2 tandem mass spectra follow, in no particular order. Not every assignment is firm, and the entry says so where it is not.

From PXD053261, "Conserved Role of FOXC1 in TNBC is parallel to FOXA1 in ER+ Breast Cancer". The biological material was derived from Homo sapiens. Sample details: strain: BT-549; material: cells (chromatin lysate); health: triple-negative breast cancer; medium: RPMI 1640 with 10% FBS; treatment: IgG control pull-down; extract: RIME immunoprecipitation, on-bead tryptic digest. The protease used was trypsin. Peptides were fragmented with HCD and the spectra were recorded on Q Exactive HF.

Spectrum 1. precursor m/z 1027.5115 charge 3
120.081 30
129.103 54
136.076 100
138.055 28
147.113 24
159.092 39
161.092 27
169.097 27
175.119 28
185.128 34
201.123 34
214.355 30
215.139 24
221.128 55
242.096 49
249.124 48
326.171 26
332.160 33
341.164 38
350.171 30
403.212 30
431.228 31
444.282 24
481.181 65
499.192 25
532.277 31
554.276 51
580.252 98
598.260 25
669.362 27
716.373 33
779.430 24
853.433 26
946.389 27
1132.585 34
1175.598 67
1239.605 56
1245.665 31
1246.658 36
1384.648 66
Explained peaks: no assignments
Rank 1: none found
Neutral mass: 3079.513 Da

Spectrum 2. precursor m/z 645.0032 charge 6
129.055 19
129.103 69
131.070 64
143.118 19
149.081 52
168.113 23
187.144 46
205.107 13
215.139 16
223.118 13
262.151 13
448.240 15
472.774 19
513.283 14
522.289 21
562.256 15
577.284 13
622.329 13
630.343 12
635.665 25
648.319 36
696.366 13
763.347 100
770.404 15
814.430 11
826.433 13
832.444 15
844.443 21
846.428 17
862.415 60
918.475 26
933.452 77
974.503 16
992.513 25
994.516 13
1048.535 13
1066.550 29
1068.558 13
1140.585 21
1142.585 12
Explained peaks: no assignments
Rank 1: unidentified
Neutral mass: 3863.976 Da